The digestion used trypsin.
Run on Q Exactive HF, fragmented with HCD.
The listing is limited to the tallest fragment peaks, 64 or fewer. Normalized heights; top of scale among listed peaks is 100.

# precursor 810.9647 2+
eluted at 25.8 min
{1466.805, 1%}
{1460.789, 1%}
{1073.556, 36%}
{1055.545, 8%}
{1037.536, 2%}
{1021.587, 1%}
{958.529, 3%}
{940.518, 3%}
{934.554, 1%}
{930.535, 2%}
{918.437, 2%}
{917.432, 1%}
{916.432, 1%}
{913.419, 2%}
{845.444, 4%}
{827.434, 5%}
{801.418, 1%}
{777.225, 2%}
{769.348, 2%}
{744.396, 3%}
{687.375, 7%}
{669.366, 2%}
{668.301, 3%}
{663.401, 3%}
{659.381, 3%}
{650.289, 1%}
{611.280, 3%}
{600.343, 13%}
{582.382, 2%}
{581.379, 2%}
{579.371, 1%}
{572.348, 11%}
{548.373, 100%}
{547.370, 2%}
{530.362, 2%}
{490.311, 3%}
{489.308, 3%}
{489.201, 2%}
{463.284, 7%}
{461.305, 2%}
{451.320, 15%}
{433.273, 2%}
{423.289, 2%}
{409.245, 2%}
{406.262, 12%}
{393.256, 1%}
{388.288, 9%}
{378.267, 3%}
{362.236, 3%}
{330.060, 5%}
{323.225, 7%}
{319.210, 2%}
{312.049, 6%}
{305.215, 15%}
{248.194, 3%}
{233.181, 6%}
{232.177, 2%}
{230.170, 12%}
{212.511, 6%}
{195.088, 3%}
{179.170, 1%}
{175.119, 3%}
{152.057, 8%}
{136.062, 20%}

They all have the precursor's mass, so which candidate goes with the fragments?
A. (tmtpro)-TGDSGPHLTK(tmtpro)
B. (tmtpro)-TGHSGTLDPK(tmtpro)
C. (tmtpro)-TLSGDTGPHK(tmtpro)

(B)

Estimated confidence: confident, 99%
Peak annotations: internal-GH 195.088; whole tag 305.215; a1 378.267; b1 406.262; y1 451.320; b2 463.284; y2-H2O 530.362; y2 548.373; a3 572.348; b3 600.343; a4 659.381; y3 663.401; b4-H2O 669.366; b4 687.375; b5 744.396; b6-H2O 827.434; b6 845.444; a7 930.535; y6 934.554; b7-H2O 940.518; b7 958.529; y7 1021.587; b8-H2O 1055.545; b8 1073.556